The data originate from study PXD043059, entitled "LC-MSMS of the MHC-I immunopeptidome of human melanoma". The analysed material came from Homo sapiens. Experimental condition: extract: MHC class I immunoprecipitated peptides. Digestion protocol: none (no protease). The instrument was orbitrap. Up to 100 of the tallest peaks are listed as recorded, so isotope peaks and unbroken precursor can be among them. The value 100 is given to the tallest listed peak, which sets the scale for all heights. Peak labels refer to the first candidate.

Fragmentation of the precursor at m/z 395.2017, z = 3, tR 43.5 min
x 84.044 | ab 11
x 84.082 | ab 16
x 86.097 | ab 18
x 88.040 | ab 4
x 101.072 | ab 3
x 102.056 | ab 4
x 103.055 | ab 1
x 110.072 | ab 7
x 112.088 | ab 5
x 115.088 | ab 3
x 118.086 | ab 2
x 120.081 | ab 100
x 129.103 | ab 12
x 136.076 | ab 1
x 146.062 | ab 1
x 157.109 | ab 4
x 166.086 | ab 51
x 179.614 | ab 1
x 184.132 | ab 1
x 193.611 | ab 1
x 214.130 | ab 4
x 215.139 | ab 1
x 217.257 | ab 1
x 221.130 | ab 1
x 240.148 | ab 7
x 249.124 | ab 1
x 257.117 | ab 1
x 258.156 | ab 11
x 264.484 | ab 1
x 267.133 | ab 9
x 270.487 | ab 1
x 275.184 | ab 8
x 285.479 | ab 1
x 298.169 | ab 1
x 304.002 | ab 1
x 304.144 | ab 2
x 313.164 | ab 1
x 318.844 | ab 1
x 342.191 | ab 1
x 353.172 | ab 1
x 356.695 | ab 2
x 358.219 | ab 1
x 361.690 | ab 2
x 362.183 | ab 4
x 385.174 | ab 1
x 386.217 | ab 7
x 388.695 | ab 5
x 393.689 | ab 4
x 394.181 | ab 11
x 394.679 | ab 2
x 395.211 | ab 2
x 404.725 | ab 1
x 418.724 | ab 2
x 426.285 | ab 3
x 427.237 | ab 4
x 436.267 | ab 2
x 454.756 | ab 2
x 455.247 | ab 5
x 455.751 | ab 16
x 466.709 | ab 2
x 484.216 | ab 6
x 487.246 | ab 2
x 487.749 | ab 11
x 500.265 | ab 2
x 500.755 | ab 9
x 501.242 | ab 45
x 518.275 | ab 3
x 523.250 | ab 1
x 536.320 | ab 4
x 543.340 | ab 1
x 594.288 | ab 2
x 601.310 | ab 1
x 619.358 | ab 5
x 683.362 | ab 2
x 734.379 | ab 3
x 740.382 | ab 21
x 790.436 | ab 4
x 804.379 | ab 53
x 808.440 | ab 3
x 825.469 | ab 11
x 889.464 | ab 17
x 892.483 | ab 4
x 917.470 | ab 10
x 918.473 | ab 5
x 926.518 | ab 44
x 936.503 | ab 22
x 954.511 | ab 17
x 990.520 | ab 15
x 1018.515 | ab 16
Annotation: 84.044 imm Q-NH3, 86.097 imm L/I, 88.040 imm D, 101.072 imm Q, 112.088 imm R-NH3, 120.081 imm F, 166.086 y1, 193.611 b3²⁺, 215.139 int(LT), 240.148 b2-H2O, 249.124 y2-H2O, 258.156 b2, 267.133 y2, 304.144 int(M[+15.9949]R), 358.219 a3, 386.217 b3, 484.216 b4-NH3, 500.755 b8-H2O²⁺, 501.242 b4, 518.275 int(M[+15.9949]RLT), 536.320 y4, 619.358 y5-CH4SO, 683.362 y5, 734.379 y6-CH4SO, 740.382 b6-CH4SO, 804.379 b6, 889.464 a7, 917.470 b7, 918.473 b7 iso1, 954.511 b8-CH4SO, 990.520 a8, 1018.515 b8
Candidates, best first: {"RTQDM[+15.9949]RLTF": "firm, 99%"}
Theoretical neutral mass: 1182.5815 Da | Bond coverage: 7 of 8 | From protein: Nucleolar pre-ribosomal-associated protein 1 (URB1, O60287) | Position in protein: 1720-1728 | Organism: Homo sapiens | Neutral mass: 1182.583 Da | Order taken from the database: R1-T2